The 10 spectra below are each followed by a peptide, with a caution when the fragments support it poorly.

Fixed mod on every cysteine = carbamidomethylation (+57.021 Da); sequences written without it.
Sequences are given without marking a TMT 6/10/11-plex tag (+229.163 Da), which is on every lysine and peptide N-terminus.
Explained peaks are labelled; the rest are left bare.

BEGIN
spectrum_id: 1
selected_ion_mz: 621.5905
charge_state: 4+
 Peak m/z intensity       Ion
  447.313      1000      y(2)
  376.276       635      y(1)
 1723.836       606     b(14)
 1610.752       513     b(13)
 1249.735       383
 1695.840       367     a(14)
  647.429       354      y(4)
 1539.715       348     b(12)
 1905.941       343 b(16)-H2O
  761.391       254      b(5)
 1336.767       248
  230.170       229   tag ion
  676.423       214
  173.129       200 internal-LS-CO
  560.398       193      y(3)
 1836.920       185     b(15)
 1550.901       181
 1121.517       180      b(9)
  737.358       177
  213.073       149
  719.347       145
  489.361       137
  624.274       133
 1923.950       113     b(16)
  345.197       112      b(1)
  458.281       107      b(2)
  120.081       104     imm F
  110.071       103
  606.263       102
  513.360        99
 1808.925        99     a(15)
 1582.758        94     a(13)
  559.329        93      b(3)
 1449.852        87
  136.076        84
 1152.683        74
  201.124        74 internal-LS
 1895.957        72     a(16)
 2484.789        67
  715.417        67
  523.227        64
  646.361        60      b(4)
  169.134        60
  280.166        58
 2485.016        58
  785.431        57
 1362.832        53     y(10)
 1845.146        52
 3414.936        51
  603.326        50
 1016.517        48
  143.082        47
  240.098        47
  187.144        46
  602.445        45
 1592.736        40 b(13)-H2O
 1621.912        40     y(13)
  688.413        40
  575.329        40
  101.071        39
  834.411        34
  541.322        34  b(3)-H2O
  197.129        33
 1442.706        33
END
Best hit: DITSDTSGDFRN[Deamidated]ALLSLAK (0.98)
Monoisotopic mass: 2482.3321 Da
Mass error: +0.3 ppm

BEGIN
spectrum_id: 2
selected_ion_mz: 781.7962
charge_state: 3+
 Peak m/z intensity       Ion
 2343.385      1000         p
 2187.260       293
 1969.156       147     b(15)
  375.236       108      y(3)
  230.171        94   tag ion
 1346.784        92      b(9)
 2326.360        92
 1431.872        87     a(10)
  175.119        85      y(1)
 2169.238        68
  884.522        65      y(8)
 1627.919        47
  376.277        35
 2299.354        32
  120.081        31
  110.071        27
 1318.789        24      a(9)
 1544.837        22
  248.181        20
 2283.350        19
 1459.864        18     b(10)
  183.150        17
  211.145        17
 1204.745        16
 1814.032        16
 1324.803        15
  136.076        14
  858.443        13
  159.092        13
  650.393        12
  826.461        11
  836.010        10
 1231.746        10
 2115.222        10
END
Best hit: KEGGLGPLNIPLLADVTR and a sodium ion in place of a proton (+21.982 Da), position not fixed by the fragments (0.40)

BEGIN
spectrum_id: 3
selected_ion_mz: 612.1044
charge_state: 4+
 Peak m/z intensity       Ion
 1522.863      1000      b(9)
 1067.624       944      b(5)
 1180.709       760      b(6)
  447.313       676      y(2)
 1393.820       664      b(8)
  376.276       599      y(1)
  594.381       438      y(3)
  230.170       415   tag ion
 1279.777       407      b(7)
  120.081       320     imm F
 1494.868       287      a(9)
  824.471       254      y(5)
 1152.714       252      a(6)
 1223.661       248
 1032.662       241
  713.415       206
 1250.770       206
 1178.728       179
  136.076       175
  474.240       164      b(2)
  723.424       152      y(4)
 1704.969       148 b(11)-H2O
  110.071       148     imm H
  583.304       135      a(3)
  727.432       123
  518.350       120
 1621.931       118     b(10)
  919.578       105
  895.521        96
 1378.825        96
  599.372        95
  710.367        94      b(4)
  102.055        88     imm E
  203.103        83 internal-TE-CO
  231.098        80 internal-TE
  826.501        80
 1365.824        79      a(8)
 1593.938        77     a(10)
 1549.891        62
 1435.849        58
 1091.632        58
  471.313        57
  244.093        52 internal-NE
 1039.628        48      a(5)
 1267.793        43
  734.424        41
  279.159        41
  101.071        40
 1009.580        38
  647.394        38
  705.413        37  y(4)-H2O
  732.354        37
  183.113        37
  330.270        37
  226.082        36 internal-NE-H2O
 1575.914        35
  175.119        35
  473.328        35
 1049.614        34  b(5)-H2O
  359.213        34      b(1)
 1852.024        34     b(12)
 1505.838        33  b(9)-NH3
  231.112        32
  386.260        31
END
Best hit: EDHVKLVNEVTEFAK (0.99)
Monoisotopic mass: 2444.3884 Da
Mass error: +0.1 ppm

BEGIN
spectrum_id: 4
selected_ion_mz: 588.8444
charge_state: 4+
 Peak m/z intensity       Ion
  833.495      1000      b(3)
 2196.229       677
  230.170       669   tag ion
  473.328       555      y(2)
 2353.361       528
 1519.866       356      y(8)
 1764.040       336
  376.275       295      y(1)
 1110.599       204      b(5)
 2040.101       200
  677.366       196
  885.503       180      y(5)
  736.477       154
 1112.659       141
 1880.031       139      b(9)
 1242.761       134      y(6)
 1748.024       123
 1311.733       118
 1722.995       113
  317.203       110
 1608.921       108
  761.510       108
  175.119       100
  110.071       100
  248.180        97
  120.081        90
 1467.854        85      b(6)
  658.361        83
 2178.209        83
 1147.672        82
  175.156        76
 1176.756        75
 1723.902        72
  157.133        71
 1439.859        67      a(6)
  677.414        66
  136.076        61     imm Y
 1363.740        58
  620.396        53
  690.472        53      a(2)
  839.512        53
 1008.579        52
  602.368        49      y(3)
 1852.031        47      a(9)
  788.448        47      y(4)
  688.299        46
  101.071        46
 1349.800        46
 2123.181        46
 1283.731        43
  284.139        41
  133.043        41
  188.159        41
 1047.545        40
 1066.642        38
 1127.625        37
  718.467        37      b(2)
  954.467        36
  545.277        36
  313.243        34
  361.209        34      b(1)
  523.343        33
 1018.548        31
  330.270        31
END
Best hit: MKN[Deamidated]YNKPWEPK (0.95)
Monoisotopic mass: 2351.3483 Da
Mass error: +0.1 ppm

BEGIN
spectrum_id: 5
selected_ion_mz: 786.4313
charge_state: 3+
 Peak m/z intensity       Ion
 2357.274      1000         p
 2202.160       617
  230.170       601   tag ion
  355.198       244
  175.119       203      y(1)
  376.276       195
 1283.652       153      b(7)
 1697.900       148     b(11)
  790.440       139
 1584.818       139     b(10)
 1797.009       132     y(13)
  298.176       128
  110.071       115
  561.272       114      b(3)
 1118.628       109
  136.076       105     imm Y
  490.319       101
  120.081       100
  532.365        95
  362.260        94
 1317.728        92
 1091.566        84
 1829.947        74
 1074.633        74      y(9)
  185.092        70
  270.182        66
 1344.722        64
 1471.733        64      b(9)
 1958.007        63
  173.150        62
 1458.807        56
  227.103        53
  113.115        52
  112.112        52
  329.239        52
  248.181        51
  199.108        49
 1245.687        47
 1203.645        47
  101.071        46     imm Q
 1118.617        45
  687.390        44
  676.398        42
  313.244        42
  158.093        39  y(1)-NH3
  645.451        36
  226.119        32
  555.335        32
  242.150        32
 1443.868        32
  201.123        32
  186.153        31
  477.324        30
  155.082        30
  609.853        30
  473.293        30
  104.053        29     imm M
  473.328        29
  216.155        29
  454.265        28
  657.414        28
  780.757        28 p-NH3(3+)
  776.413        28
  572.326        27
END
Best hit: SEDSYKDSTLIMQLLR (0.70)

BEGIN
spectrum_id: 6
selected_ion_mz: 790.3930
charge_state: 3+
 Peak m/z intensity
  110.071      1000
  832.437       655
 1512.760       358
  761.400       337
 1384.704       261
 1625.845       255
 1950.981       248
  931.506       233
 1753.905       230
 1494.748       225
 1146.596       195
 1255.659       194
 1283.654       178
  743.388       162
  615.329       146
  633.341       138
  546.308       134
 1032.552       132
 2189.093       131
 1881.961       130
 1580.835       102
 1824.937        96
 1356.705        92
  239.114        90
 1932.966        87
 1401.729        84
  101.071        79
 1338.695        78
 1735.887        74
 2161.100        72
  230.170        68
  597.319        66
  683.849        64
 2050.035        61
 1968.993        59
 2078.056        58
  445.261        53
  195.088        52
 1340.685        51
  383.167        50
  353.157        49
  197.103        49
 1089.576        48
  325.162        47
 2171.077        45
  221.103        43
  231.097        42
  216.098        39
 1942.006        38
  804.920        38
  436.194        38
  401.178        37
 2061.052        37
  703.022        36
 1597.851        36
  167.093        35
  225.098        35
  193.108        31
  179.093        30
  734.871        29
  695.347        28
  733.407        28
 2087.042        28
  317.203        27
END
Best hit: unidentified

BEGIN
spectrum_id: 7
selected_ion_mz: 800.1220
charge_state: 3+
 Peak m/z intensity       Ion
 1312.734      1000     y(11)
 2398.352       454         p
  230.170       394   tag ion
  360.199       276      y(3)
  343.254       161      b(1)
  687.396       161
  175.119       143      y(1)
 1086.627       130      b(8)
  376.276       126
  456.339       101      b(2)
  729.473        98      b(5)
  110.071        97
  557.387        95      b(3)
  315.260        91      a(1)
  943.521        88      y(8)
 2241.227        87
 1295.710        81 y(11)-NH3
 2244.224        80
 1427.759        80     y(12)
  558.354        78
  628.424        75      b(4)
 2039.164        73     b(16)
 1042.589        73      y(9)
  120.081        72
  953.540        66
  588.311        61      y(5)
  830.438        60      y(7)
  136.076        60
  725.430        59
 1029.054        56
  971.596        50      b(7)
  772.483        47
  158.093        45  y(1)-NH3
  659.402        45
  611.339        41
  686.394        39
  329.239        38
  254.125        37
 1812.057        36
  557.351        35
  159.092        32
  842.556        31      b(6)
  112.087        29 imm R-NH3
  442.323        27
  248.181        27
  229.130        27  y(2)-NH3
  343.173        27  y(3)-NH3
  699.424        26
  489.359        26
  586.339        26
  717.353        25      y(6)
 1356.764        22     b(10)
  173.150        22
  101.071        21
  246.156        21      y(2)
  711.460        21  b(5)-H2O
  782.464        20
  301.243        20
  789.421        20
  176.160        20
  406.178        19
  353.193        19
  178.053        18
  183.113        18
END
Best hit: ILTATIEN[Deamidated]NRVILEIDNAR (0.99)
Monoisotopic mass: 2397.3430 Da
Mass error: +0.5 ppm

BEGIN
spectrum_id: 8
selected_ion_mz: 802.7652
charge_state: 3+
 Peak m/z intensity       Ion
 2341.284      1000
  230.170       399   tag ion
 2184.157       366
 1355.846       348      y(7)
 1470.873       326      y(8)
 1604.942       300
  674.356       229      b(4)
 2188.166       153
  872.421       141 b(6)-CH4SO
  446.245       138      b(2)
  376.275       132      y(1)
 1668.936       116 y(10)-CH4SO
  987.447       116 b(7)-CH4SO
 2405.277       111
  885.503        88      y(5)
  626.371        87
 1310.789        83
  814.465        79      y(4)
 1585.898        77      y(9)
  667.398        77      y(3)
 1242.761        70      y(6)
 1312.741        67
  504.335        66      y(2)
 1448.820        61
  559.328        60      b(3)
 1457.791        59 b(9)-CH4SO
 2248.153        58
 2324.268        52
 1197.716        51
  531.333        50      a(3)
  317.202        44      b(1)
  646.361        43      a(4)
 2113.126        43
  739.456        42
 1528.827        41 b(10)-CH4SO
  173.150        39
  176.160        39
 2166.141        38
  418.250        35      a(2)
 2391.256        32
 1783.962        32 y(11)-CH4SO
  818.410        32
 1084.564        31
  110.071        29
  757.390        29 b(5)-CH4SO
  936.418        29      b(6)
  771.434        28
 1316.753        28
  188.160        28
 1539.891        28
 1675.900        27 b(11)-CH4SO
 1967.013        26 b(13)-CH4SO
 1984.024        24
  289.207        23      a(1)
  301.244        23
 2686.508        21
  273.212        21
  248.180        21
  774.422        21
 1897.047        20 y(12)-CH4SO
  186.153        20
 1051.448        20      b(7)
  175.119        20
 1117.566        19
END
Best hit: SEIDM[Oxidation]N[Deamidated]DIKAFYQK (0.99)
Monoisotopic mass: 2405.2757 Da
Mass error: -0.8 ppm

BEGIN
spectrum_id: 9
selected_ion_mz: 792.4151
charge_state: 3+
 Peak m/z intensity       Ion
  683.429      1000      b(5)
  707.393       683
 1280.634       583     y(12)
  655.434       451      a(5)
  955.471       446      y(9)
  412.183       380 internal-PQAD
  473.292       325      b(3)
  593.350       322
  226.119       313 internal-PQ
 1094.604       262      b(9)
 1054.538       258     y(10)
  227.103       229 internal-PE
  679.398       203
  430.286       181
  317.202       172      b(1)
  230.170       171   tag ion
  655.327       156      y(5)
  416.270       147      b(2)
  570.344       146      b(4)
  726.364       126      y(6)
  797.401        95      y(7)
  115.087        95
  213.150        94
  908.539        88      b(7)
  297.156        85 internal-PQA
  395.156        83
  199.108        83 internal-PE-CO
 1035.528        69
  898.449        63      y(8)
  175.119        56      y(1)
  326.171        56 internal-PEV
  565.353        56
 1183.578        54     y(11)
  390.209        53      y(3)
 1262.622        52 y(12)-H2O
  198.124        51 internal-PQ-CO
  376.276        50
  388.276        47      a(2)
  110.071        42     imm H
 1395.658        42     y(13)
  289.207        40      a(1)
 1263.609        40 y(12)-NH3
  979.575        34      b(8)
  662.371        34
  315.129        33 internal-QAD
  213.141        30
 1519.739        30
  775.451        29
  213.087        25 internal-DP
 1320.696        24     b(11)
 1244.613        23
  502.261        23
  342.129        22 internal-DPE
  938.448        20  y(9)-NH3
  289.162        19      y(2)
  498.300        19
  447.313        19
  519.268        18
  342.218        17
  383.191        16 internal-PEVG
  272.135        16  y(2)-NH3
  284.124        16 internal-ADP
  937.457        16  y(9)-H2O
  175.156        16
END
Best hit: SVGPLPQADPEVGTAAHQTNR at M+1 (0.99)
Monoisotopic mass: 2373.2240 Da

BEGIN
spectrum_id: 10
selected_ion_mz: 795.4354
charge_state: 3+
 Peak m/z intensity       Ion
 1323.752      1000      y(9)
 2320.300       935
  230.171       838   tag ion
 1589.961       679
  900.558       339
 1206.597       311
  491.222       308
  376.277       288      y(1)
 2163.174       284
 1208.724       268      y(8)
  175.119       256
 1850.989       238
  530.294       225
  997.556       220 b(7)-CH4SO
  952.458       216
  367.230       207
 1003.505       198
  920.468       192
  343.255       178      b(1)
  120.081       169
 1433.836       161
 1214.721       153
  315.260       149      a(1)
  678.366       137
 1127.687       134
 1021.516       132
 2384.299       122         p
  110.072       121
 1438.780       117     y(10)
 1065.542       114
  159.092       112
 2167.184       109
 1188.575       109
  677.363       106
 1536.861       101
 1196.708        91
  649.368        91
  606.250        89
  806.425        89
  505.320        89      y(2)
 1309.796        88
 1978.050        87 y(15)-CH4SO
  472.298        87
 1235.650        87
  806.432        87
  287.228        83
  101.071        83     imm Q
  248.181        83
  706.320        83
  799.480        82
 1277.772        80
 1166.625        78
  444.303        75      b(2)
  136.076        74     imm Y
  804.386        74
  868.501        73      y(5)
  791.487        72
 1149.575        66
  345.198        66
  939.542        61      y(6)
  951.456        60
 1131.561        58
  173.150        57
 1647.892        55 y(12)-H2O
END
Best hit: ITM[Oxidation]QNLN[Deamidated]DRLASYLEK (0.95)
Monoisotopic mass: 2383.2823 Da
Mass error: +0.9 ppm

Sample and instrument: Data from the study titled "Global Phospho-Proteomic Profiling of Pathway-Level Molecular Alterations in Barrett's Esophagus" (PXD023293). The sample comes from Homo sapiens. Proteolysis: trypsin. The instrument used was Q Exactive HF-X. These are deconvoluted peaks, so an ion of higher charge, the precursor included, can appear at its 1+ m/z.